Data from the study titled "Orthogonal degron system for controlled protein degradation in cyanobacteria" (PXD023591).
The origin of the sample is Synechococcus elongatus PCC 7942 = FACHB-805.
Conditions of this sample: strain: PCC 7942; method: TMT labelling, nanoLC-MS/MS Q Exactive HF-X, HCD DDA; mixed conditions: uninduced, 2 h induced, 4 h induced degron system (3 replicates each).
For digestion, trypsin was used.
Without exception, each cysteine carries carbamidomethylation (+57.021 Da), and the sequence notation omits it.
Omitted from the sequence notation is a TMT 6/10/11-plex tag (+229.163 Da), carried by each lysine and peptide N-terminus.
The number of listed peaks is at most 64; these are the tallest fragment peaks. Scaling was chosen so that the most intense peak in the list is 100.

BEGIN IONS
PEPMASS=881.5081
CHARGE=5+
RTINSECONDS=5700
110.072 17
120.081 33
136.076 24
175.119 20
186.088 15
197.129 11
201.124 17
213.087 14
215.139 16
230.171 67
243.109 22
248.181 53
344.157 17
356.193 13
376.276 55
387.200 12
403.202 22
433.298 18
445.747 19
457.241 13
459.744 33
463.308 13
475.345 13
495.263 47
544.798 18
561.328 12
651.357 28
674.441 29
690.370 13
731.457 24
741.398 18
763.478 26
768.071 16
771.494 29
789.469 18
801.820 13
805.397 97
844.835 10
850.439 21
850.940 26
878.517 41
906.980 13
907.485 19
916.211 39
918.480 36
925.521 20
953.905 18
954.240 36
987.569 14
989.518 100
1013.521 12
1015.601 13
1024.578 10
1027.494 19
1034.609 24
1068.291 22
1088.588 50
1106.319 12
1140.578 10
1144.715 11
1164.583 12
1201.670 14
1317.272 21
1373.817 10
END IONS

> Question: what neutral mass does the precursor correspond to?
It is 4402.504 Da, since (m/z − 1.00728) × 5 gives that value.

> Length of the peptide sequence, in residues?
33 residues.

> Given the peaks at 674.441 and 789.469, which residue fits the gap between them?
The gap comes to 115.028. The residue that fits is aspartate (D), residue mass 115.027.

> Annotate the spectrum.
y1 (376.276), y2 (433.298), y4 (674.441), y5 (789.469), y9^2 (731.457), y15^2 (1144.715), y15^3 (763.478), y16^3 (801.820), y17^3 (844.835), y18^2 (1317.272), y18^3 (878.517), y19^2 (1373.817), y19^3 (916.211), y20^3 (953.905), y22^3 (1015.601), y23^3 (1034.609), y24^3 (1068.291), b3 (561.328), b4 (690.370), b5 (805.397), b6 (918.480), b7 (989.518), b8 (1088.588), b9 (1201.670), b5-64 (741.398), b7-64 (925.521), int GQ (186.088), int LT-18 (197.129), int LT (215.139), int GGQ (243.109), int TGGQ (344.157), int GGQL (356.193), cleaved tag (230.171), y20^3 13C (954.240)

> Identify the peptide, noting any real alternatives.
AM[Oxidation]LEDIAVLTGGQLITEDAGLKLDTTKLDQLGK
Estimated confidence: 99%
Lower-ranked matches: none
Probable second peptide in the scan: FSFEETGITASFYGGSLNGQTITDPAQVK, charge 4, m/z 881.70; its peaks: y2 (475.345), y5 (771.494), y7 (987.569), b7 (1027.494), b8 (1140.578)